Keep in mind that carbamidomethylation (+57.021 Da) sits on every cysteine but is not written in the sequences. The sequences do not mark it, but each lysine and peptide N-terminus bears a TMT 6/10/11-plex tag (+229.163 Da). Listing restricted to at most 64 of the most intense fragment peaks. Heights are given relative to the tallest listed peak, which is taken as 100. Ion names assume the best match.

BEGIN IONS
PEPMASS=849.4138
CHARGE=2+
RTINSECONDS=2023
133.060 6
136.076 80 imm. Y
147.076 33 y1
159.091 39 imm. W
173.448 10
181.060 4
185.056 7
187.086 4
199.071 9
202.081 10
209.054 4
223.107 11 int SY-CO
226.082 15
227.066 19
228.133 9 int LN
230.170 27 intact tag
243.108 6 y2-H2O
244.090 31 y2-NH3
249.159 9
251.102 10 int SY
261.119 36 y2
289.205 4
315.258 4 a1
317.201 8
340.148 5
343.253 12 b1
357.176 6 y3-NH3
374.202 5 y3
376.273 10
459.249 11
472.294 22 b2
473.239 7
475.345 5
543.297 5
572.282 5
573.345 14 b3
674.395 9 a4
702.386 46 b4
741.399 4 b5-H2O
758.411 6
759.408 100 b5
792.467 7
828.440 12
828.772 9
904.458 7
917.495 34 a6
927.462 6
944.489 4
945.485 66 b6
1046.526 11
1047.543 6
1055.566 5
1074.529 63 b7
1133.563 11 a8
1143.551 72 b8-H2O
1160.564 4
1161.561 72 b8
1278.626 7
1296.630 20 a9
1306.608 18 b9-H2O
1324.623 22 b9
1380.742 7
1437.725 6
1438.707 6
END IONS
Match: LETEGWESYLNQ (confidence 0.99)
Elemental formula: C73[13C]4H113N16[15N]O26
Calculated mass: 1696.8147 Da
Precursor error: -1.0 ppm
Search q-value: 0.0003
Neutral mass: 1696.813 Da

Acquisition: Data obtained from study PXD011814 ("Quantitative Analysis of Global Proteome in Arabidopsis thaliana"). The sample comes from Arabidopsis thaliana. Recorded for this sample: material: seedling. The protease used was trypsin. Fragmentation by HCD; spectra measured on Q Exactive.